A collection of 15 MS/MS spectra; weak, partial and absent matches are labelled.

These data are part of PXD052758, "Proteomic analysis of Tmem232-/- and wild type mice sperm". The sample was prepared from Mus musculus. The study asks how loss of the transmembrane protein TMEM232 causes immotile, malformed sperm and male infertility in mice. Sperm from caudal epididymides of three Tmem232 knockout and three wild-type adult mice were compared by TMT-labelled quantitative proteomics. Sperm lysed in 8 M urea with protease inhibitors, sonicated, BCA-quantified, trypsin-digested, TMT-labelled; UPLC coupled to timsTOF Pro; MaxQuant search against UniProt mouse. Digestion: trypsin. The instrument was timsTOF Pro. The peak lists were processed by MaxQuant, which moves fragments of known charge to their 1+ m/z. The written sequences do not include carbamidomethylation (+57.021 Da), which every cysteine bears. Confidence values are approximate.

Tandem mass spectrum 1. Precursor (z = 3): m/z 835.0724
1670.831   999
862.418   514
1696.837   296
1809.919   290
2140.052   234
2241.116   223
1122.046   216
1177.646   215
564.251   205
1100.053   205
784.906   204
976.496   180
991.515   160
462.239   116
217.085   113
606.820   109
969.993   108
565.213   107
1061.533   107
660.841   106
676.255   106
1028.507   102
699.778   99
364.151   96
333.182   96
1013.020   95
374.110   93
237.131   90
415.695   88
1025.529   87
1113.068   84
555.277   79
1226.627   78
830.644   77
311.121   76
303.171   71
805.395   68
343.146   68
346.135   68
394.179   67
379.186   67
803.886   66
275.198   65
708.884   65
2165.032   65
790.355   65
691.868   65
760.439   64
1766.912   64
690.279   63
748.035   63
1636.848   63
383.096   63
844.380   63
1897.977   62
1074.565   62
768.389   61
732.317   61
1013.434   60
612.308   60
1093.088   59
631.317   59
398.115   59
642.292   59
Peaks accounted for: 346.14 = b_3-H2O | 364.15 = b_3 | 564.25 = y_5 | 676.26 = b_6-H2O | 691.87 = y_12++ | 784.91 = y_14++ | 805.40 = y_7 | 862.42 = y_8 | 1013.02 = y_18++ | 1061.53 = y_19-H2O++ | 1074.57 = y_10 | 1696.84 = y_15 | 1809.92 = y_16 | 2140.05 = y_19 | 2241.12 = y_20
Leading candidate: DFTDSQLQEGK[Carbamyl]HVIGLQMGSNR (highly likely)
Bond coverage: 11 of 21
Residues the ladder does not order: D1-F2, S5-Q6, E9-G10, K11-H12, V13-I14, L16-Q17, M18-R22

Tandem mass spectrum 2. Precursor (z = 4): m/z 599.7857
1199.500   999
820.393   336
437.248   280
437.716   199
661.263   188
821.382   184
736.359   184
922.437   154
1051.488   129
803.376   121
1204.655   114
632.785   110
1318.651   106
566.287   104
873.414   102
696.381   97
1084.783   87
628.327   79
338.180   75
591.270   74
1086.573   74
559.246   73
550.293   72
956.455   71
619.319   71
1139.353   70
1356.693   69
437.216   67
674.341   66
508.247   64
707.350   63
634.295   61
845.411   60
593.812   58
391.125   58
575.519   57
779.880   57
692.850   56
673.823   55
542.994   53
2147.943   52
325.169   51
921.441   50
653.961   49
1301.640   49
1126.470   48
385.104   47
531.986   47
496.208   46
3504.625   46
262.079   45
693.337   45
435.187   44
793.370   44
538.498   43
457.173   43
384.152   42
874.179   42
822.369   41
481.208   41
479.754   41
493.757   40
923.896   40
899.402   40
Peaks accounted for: 338.18 = y_2 | 384.15 = int NT[Dehydrated]GE | 391.13 = int TCE | 437.22 = b_8++ | 437.25 = y_3 | 493.76 = b_9++ | 550.29 = b_5 | 566.29 = y_4 | 593.81 = b_11++ | 653.96 = b_18+++ | 673.82 = b_12++ | 736.36 = b_7 | 779.88 = b_14-H2O++ | 803.38 = y_7-NH3 | 820.39 = y_7 | 822.37 = y_14-NH3++ | 873.41 = b_8 | 921.44 = y_8
Leading candidate: VLHEAEGHIVTCETNT[Dehydrated]GEVYR (more likely than not); or VLHEAEGHIVTCET[Dehydrated]NTGEVYR (less likely)
The site of the modification is ambiguous.

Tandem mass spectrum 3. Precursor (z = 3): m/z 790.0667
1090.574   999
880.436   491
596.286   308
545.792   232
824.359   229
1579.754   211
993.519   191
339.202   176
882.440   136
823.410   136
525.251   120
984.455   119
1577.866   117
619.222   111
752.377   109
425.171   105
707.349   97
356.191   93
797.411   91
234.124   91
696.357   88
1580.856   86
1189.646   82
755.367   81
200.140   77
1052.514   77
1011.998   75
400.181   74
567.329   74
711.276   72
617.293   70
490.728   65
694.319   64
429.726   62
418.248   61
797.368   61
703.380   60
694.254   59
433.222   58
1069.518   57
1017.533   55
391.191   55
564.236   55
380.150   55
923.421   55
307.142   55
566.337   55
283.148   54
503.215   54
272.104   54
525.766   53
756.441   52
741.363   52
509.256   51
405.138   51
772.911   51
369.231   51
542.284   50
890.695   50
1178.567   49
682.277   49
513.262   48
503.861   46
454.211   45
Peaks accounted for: 234.12 = a_2 | 307.14 = y_2 | 339.20 = int PLGA | 356.19 = int VGAQ | 525.25 = y_4 | 545.79 = y_11++ | 596.29 = y_5 | 694.25 = b_7-NH3 | 711.28 = b_7 | 752.38 = y_7 | 772.91 = y_16++ | 823.41 = y_8 | 824.36 = b_8 | 880.44 = y_9 | 923.42 = b_9 | 993.52 = y_10 | 1090.57 = y_11 | 1189.65 = y_12
Leading candidate: NFYGGN[Deamidated]GIVGAQVPLGAGVAFACK (more likely than not); or N[Deamidated]FYGGNGIVGAQVPLGAGVAFACK (less likely)
The site of the modification is ambiguous.

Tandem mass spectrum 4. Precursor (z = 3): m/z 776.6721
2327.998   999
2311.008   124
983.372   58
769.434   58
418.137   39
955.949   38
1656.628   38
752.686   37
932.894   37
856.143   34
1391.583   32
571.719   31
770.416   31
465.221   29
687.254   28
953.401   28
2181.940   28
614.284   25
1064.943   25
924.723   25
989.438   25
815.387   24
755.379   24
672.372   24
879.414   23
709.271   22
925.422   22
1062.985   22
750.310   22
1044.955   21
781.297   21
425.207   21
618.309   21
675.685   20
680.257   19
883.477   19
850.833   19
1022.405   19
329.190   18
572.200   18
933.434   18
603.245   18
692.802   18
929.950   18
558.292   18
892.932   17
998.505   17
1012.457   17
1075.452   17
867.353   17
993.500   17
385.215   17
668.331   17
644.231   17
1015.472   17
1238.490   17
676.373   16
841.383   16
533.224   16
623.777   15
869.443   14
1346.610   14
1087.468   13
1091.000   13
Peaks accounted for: 385.22 = y_7++ | 418.14 = b_3 | 672.37 = y_6 | 769.43 = y_7 | 883.48 = y_8 | 955.95 = y_17++ | 983.37 = b_8 | 1656.63 = b_14 | 2328.00 = precursor
Leading candidate: CQEILSVDCSTNNPAQANLR and a calcium ion in place of two protons (+37.947 Da), position not fixed by the fragments (about even)

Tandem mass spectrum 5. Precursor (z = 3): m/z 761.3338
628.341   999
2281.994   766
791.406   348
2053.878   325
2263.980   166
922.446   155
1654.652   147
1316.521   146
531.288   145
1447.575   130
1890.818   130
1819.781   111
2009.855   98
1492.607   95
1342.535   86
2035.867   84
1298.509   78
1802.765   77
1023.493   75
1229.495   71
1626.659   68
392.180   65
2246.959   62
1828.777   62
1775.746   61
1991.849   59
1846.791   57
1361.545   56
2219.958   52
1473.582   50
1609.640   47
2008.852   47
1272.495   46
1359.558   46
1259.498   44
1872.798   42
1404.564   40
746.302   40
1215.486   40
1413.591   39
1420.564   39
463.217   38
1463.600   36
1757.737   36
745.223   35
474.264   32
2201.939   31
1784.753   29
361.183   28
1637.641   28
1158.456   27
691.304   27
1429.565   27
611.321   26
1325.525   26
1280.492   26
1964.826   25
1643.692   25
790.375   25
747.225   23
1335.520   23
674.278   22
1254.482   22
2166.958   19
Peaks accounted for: no assignments
Leading candidate: unidentified

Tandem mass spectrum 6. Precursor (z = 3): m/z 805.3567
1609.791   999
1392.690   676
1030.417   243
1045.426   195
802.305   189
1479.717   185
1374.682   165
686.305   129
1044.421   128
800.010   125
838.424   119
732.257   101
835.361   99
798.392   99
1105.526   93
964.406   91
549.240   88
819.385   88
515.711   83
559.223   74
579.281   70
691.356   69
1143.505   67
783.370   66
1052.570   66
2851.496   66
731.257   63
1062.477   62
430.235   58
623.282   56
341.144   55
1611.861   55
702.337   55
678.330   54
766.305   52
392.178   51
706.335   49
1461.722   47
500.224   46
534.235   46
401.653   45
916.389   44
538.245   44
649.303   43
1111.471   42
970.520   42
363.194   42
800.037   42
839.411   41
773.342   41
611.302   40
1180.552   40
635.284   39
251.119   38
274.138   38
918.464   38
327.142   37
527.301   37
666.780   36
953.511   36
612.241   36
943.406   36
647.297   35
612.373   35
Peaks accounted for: 392.18 = y_7++ | 515.71 = y_9++ | 549.24 = y_5 | 686.31 = y_6 | 731.26 = b_8 | 783.37 = y_7 | 802.31 = b_9 | 1030.42 = y_9 | 1044.42 = b_11 | 1111.47 = b_22-H2O++ | 1143.51 = y_10
Leading candidate: M[Oxidation]AEASGAD[Dehydrated]ALELNLSCPHGMGER (less likely); or M[Oxidation]AEAS[Dehydrated]GADALELNLSCPHGMGER (less likely); or M[Oxidation]AE[Dehydrated]ASGADALELNLSCPHGMGER (less likely)
The site of the modification is ambiguous.

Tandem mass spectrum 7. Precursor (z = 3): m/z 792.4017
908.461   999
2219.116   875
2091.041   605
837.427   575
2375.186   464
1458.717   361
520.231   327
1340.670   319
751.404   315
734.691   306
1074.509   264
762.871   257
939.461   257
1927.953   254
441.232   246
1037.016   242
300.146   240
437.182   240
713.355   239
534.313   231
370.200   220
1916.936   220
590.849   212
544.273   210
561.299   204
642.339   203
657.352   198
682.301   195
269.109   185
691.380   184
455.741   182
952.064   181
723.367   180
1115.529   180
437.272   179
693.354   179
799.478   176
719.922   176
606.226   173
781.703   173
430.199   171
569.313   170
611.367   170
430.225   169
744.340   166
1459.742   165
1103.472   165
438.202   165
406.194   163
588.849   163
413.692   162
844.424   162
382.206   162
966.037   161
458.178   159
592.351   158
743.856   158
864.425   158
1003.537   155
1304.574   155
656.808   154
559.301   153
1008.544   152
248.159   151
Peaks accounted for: 248.16 = y_2 | 430.20 = b_4-H2O | 544.27 = b_5-NH3 | 561.30 = b_5 | 656.81 = y_12-H2O++ | 837.43 = y_7 | 908.46 = y_8 | 1037.02 = y_18-H2O++ | 1458.72 = y_13 | 1927.95 = y_17 | 2091.04 = y_18 | 2219.12 = y_19 | 2375.19 = precursor
Leading candidate: GVQYLNEIKDSVVAGFQWATK and a sodium ion in place of a proton (+21.982 Da), position not fixed by the fragments (about even)

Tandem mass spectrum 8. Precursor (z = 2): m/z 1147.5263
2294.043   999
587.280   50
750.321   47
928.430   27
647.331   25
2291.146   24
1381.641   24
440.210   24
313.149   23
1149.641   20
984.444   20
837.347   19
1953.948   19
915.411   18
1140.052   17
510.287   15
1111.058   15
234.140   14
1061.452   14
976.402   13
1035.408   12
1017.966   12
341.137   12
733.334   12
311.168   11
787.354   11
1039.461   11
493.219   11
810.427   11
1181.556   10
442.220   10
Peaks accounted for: 313.15 = a_3 | 440.21 = b_4 | 510.29 = y_4 | 587.28 = b_5 | 984.44 = b_8 | 1181.56 = y_9 | 1381.64 = y_11 | 2294.04 = precursor
Leading candidate: [Delta:H(2)C(2)]-EGQVFYYAEDYHQQYLSK (about even)

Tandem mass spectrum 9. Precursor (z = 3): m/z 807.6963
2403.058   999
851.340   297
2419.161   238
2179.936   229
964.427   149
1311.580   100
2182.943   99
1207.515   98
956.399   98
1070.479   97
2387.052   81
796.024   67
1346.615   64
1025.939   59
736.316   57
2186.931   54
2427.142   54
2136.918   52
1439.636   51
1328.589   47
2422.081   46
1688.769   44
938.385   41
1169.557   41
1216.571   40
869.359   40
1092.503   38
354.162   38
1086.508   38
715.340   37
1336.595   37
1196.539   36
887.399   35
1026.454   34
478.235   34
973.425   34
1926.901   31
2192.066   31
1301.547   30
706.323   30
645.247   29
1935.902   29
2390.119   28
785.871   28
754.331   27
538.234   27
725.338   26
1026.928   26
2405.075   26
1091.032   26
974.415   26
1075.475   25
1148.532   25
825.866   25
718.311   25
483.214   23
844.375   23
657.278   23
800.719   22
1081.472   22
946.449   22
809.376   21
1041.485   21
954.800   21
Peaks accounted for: 354.16 = b_3-NH3 | 478.24 = y_4 | 538.23 = y_9-NH3++ | 718.31 = y_6-H2O | 736.32 = y_6 | 754.33 = b_6-NH3 | 785.87 = b_13++ | 825.87 = y_14++ | 851.34 = y_7 | 869.36 = b_7-NH3 | 956.40 = b_8-NH3 | 964.43 = y_8 | 973.43 = b_8 | 1025.94 = y_17++ | 1075.48 = y_9-NH3 | 1081.47 = y_18-H2O++ | 1086.51 = b_9 | 1092.50 = y_9 | 1196.54 = b_10-H2O | 1207.52 = y_10 | 1311.58 = b_11-H2O | 1439.64 = b_12-H2O | 2179.94 = y_18 | 2186.93 = b_18-NH3
Leading candidate: QLEDERN[Deamidated]SLQDQLDEEMEAK (highly likely); or QLEDER[Deamidated]NSLQDQLDEEMEAK (less likely)
The site of the modification is ambiguous.
Bond coverage: 11 of 19
Residues the ladder does not order: Q1-L2, D4-R6, N7-S8, M17-K20

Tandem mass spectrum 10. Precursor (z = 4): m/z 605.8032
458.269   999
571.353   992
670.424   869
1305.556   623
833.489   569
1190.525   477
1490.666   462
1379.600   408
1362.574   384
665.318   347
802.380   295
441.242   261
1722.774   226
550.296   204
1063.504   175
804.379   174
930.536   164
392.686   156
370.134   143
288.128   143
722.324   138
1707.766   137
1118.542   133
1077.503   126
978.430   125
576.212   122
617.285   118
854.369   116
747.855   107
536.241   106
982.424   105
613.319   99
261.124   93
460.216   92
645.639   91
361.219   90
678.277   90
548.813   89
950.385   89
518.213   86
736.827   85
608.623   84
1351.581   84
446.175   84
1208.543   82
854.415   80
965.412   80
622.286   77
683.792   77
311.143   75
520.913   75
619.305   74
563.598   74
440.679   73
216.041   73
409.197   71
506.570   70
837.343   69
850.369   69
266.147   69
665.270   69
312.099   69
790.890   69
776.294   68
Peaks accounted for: 261.12 = int PY | 361.22 = y_3 | 441.24 = y_4-NH3 | 458.27 = y_4 | 571.35 = y_5 | 617.29 = b_17+++ | 670.42 = y_6 | 736.83 = b_14-H2O++ | 804.38 = b_8-H2O | 833.49 = y_7 | 930.54 = y_8 | 1190.53 = b_11-H2O | 1208.54 = b_11 | 1305.56 = b_12 | 1362.57 = b_13 | 1490.67 = b_14
Leading candidate: M[Oxidation]NLGVGAYRDDN[Ammonia-loss]GKPYVLPSVR (less likely); or M[Oxidation]N[Ammonia-loss]LGVGAYRDDNGKPYVLPSVR (less likely)
The site of the modification is ambiguous.

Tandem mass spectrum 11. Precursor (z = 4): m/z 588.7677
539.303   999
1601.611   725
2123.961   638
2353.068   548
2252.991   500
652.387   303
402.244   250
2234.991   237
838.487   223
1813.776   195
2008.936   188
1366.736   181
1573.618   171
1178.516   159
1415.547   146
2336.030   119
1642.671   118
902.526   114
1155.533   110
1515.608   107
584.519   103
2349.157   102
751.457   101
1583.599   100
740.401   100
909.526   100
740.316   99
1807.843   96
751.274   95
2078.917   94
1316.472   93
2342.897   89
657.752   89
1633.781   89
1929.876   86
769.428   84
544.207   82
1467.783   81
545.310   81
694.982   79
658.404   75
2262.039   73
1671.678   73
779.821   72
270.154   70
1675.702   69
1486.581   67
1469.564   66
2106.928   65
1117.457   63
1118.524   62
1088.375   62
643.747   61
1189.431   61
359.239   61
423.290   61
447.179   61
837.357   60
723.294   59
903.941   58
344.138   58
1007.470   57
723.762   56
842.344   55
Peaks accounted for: 270.15 = y_4++ | 402.24 = y_3 | 539.30 = y_4 | 584.52 = precursor-NH3++++ | 652.39 = y_5 | 751.46 = y_6 | 838.49 = y_7 | 909.53 = y_8 | 1573.62 = a_14 | 1583.60 = b_14-H2O | 1601.61 = b_14 | 1813.78 = b_16 | 2008.94 = y_17 | 2106.93 = y_18-NH3 | 2123.96 = y_18 | 2234.99 = y_19-H2O | 2252.99 = y_19
Leading candidate: VEDMAELTCLNEASVLHNLR with a calcium ion in place of two protons (+37.947 Da) (unlocalised) (highly likely)

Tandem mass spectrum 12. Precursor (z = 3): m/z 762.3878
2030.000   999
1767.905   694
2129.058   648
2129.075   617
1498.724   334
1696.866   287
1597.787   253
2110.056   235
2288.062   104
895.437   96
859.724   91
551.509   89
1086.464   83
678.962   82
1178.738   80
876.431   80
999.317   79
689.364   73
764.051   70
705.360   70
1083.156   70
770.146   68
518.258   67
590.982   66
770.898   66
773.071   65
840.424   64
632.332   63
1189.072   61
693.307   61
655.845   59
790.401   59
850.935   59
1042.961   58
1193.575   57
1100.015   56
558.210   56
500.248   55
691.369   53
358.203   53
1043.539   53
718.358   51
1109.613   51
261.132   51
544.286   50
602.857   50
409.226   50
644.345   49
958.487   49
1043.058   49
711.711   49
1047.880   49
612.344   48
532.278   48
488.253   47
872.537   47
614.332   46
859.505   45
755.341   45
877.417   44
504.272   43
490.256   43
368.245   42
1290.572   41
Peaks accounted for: 488.25 = y_10++ | 500.25 = b_5-H2O | 518.26 = b_5 | 655.85 = b_13++ | 718.36 = y_7 | 790.40 = y_16-H2O++ | 840.42 = y_17-NH3++ | 876.43 = y_9 | 1498.72 = y_15 | 1597.79 = y_16 | 1696.87 = y_17 | 1767.91 = y_18 | 2030.00 = y_20 | 2129.08 = y_21
Leading candidate: GVVN[Deamidated]FAVVITDGHVTGSPCGGIK (about even)

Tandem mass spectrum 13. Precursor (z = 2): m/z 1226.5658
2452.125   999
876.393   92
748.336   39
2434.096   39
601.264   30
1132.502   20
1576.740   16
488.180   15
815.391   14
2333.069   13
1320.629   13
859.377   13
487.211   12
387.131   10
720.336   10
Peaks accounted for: 387.13 = b_3 | 487.21 = y_4 | 488.18 = b_4 | 601.26 = b_5 | 720.34 = a_6 | 748.34 = b_6 | 815.39 = y_8 | 859.38 = b_7-NH3 | 876.39 = b_7 | 1132.50 = y_11 | 1320.63 = b_11 | 1576.74 = y_15 | 2333.07 = b_21 | 2452.13 = precursor
Leading candidate: CPETLFQPSFIGMESAGIHETT (highly likely)
Bond coverage: 9 of 21
Residues the ladder does not order: C1-E3, P8-I11, G12-E14, S15-I18, H19-T21

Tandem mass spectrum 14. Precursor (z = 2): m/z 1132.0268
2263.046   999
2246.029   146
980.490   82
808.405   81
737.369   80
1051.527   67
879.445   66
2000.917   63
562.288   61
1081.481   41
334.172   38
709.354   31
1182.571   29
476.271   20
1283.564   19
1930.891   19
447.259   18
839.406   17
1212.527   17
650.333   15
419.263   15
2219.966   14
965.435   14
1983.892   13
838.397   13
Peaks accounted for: 334.17 = b_3 | 419.26 = a_4 | 447.26 = b_4 | 476.27 = y_4 | 562.29 = b_5 | 650.33 = y_6 | 709.35 = b_6 | 737.37 = y_7 | 808.41 = y_8 | 838.40 = b_7 | 879.45 = y_9 | 965.44 = y_18++ | 980.49 = y_10 | 1051.53 = y_11 | 1081.48 = b_9 | 1182.57 = y_12 | 1212.53 = b_10 | 1283.56 = b_11 | 1983.89 = y_19-NH3 | 2000.92 = y_19 | 2263.05 = precursor
Leading candidate: YVALDFENEMATAASSSSLEK (almost certain)
Bond coverage: 14 of 20
Residues the ladder does not order: Y1-V2, N8-E9, S18-K21

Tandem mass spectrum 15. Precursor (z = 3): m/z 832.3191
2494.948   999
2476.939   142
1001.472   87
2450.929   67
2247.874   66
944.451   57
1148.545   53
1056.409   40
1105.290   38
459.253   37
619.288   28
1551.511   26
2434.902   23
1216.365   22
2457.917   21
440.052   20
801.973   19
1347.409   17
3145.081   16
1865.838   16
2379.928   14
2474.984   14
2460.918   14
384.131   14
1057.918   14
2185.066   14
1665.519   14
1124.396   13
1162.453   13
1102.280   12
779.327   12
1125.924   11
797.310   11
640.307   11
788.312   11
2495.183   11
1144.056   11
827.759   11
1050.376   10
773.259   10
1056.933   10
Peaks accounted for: 384.13 = b_3 | 459.25 = y_5 | 619.29 = y_6 | 944.45 = y_9 | 1001.47 = y_10 | 1056.41 = y_19++ | 1124.40 = b_20++ | 1148.55 = y_11 | 1347.41 = b_11 | 1551.51 = b_13 | 2379.93 = y_21 | 2494.95 = precursor
Leading candidate: DMHGDSEYNIM[Oxidation]FGPDICGPGTK and a calcium ion in place of two protons (+37.947 Da), position not fixed by the fragments (less likely)